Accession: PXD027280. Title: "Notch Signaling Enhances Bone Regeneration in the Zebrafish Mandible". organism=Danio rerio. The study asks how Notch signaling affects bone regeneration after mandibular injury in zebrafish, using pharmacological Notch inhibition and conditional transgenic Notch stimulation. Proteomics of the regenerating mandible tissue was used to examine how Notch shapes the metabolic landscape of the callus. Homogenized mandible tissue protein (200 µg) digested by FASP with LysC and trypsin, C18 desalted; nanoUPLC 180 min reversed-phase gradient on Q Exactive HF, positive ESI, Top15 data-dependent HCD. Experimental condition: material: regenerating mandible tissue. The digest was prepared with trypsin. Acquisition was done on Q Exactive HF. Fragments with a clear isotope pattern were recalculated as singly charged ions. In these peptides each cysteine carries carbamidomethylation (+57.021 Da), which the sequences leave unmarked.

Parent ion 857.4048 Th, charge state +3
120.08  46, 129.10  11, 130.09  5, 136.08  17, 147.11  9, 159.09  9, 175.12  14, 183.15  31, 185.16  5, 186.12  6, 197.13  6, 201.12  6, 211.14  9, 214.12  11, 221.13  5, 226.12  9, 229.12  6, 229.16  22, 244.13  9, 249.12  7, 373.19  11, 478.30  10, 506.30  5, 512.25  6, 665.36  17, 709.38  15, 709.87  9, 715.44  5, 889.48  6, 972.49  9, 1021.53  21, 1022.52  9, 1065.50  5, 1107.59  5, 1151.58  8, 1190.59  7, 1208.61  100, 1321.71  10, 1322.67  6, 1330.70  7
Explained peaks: 175.12 y1 +R | 120.08 imm F | 136.08 imm Y | 159.09 imm W
Peptide: SDQVALPDFNSGAMENWGLVTYR - 55%; else SDCGSCCATRTTAVEIENLGKLK - 5%
Measured neutral mass: 2569.193 Da